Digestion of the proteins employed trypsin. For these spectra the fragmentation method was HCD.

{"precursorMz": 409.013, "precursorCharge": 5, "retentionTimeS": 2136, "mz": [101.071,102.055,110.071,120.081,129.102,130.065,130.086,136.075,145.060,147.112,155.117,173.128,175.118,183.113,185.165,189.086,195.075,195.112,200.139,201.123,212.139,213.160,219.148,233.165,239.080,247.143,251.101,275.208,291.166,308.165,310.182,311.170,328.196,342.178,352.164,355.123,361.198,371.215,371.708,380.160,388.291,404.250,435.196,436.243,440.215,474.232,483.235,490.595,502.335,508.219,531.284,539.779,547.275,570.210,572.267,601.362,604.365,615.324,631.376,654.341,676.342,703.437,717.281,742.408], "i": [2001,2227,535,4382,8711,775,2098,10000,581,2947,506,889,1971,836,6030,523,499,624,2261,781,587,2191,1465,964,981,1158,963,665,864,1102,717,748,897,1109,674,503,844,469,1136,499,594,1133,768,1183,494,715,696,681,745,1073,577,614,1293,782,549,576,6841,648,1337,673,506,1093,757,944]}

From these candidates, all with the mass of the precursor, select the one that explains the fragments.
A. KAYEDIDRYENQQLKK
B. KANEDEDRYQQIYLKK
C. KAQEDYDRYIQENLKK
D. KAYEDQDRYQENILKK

C. Matched b and y ion counts: 4 for A, 5 for B, 10 for C and 5 for D.

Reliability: 0.99
Peak identities: 147.112 = y(1); 275.208 = y(2); 388.291 = y(3); 502.335 = y(4); 631.376 = y(5); 436.243 = y(10) 3+; 490.595 = y(11) 3+; 200.139 = b(2); 328.196 = b(3); 572.267 = b(5); 129.102 = y(1)-H2O; 130.086 = y(1)-NH3; 742.408 = y(6)-NH3; 371.215 = y(6)-H2O 2+; 371.708 = y(6)-NH3 2+; 183.113 = b(2)-NH3; 311.170 = b(3)-NH3; 440.215 = b(4)-NH3; 435.196 = int(YDR); 101.071 = imm Q; 102.055 = imm E; 136.075 = imm Y